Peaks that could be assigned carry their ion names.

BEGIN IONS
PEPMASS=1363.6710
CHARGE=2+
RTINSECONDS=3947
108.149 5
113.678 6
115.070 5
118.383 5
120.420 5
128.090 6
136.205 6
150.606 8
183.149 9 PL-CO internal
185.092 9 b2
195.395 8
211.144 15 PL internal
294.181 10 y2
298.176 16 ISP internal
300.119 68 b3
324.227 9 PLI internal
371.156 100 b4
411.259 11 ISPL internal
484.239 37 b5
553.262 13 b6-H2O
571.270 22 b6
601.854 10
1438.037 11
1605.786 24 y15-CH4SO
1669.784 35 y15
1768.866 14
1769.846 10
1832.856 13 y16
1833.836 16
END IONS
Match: (+26.02)-SADAISPLIYPDLM(+15.99)NDNGFATALFK [uncertain]
Precursor neutral mass: 2725.327 Da

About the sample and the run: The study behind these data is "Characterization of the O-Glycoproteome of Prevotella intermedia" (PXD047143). Sample origin: Prevotella intermedia ATCC 25611 = DSM 20706. Recorded for this sample: strain: ATCC 25611. Digest: trypsin. Instrument | Orbitrap Fusion Lumos.